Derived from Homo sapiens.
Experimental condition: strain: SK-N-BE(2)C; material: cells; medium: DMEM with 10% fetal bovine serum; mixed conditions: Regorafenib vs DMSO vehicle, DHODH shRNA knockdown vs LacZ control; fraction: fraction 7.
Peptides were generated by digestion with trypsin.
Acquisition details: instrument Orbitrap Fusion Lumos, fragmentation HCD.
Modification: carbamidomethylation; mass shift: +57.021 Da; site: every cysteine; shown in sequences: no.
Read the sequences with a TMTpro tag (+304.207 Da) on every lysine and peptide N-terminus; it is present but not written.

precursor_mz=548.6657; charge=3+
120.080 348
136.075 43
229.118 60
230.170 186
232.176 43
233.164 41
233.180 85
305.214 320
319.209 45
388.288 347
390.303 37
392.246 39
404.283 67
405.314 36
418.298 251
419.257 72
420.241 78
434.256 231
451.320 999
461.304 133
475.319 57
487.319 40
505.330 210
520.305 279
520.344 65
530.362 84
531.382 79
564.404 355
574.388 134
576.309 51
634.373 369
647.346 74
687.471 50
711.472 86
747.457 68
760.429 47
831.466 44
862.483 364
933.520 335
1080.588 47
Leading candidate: ISELDAFLK [near certain]
Calculated monoisotopic mass: 1642.9791 Da | Intensity explained: 62% | Taxon: Homo sapiens | Neutral mass: 1642.975 Da
Fragment annotation:
* 451.320 = y(1)
* 564.404 = y(2)
* 711.472 = y(3)
* 418.298 = b(1)
* 505.330 = b(2)
* 634.373 = b(3)
* 747.457 = b(4)
* 862.483 = b(5)
* 933.520 = b(6)
* 1080.588 = b(7)
* 487.319 = b(2)-18
* 390.303 = a(1)
* 229.118 = LD internal
* 120.080 = imm F
* 305.214 = tag ion